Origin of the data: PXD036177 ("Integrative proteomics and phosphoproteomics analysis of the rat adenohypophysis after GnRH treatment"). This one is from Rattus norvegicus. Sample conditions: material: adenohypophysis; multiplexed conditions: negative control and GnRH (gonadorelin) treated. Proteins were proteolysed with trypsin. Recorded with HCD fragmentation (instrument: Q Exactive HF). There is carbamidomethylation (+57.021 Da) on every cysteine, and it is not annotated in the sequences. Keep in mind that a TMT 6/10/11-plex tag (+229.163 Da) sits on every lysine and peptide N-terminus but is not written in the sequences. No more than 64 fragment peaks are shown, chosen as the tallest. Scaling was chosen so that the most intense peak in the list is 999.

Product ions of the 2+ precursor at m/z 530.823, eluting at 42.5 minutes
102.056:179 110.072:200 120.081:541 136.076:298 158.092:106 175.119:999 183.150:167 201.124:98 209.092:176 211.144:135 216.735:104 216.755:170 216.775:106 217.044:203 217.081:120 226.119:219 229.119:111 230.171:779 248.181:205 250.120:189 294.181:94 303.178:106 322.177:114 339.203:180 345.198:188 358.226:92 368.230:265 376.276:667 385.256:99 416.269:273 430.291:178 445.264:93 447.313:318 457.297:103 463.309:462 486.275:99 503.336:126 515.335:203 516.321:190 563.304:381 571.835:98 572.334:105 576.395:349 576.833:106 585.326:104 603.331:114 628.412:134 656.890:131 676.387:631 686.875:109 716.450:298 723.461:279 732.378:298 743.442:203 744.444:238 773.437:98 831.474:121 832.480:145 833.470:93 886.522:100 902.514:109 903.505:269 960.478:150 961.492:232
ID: DAFLPLR (0.85)
Modifications: only the fixed ones; Elemental formula: C47[13C]4H82N11[15N]O12; Explained intensity: 32%; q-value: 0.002; Protein: DNA polymerase delta catalytic subunit (Pold1, O54747); Precursor neutral mass: 1059.631 Da
Assigned peaks:
102.056 179 unknown
110.072 200 unknown
120.081 541 immonium F
136.076 298 unknown
158.092 106 y(1)-NH3
175.119 999 y(1)
183.150 167 unknown
201.124 98 unknown
209.092 176 unknown
211.144 135 unknown
216.735 104 unknown
216.755 170 unknown
216.775 106 unknown
217.044 203 unknown
217.081 120 unknown
226.119 219 unknown
229.119 111 unknown
230.171 779 intact tag
248.181 205 unknown
250.120 189 unknown
294.181 94 unknown
303.178 106 unknown
322.177 114 unknown
339.203 180 unknown
345.198 188 b(1)
358.226 92 unknown
368.230 265 y(3)-NH3
376.276 667 unknown
385.256 99 y(3)
416.269 273 unknown
430.291 178 unknown
445.264 93 unknown
447.313 318 unknown
457.297 103 unknown
463.309 462 unknown
486.275 99 unknown
503.336 126 unknown
515.335 203 unknown
516.321 190 unknown
563.304 381 b(3)
571.835 98 unknown
572.334 105 unknown
576.395 349 unknown
576.833 106 unknown
585.326 104 unknown
603.331 114 unknown
628.412 134 unknown
656.890 131 unknown
676.387 631 b(4)
686.875 109 unknown
716.450 298 y(6)
723.461 279 unknown
732.378 298 unknown
743.442 203 unknown
744.444 238 unknown
773.437 98 b(5)
831.474 121 unknown
832.480 145 unknown
833.470 93 unknown
886.522 100 b(6)
902.514 109 unknown
903.505 269 unknown
960.478 150 unknown
961.492 232 unknown